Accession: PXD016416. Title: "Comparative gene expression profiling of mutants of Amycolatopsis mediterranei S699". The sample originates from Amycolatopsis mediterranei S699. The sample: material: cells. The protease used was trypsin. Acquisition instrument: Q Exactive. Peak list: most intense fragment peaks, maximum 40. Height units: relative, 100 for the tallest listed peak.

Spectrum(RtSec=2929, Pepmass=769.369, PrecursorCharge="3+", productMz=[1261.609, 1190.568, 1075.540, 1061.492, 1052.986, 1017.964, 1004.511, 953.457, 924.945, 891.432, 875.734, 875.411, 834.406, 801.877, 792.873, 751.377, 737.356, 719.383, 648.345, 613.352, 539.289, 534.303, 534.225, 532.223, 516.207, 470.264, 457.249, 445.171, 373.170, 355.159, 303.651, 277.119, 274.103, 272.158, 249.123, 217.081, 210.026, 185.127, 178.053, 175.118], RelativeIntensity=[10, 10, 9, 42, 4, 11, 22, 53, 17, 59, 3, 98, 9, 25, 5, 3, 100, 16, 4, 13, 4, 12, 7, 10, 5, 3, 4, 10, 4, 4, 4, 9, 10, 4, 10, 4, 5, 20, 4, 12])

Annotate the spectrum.
175.118 y1, 185.127 b2, 217.081 int. SE, 249.123 int. FE-CO, 272.158 b3, 274.103 int. SEG, 277.119 int. FE, 373.170 int. SEGV, 457.249 y4, 539.289 b6-H2O, 613.352 y5, 737.356 y13++, 792.873 y14-H2O++, 801.877 y14++, 875.411 y15++, 924.945 y16++, 953.457 y17++, 1017.964 y18++, 1052.986 y19-NH3++, 1061.492 y19++

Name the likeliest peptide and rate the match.
1. ALSEGVFEPYTSPEADRGPQR | 90%

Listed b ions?
b2 and b3.

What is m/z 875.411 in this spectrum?
m/z 875.411: y15++, the last 15 residues (FEPYTSPEADRGPQR), charge 2+.

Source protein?
Thiamine ABC transporter periplasmic protein (RAM_41315, A0A9R0P5P1), residues 96 to 116.

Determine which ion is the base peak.
What appears at m/z 737.356 is y13++, namely the last 13 residues (PYTSPEADRGPQR), charge 2+.